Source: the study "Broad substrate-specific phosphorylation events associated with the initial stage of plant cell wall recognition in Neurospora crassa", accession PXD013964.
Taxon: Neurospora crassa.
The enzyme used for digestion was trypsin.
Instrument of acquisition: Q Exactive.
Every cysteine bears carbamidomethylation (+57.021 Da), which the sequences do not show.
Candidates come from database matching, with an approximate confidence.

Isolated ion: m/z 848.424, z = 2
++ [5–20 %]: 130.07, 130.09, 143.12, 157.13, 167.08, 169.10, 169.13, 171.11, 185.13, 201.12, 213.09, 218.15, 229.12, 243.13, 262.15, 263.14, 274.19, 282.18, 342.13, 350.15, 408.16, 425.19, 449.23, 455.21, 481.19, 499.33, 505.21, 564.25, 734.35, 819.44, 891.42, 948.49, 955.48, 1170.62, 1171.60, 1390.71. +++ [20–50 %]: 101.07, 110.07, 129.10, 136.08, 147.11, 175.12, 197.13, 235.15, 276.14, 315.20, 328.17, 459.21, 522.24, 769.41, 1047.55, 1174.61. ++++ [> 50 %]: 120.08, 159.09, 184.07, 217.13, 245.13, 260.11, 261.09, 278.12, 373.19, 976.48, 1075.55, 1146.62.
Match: YRDELGIEVVPFQM - confident, 99%
Modifications: none | Formula: C77H118N18O23S | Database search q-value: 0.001 | Protein match: Sulfate adenylyltransferase (cys-11, Q7SE75) | Residues whose order the peaks leave open: Y1-E4, L5-G6, I7-E8, Q13-M14
Marked peaks: 101.07 -> Q immonium, 120.08 -> F immonium, 136.08 -> Y immonium, 260.11 -> y2-H2O, 261.09 -> y2-NH3, 278.12 -> y2, 373.19 -> int PFQ, 408.16 -> y3-NH3, 425.19 -> y3, 505.21 -> y4-NH3, 522.24 -> y4, 564.25 -> b4, 734.35 -> b6, 948.49 -> a8, 976.48 -> b8, 1047.55 -> a9, 1075.55 -> b9, 1146.62 -> a10, 1174.61 -> b10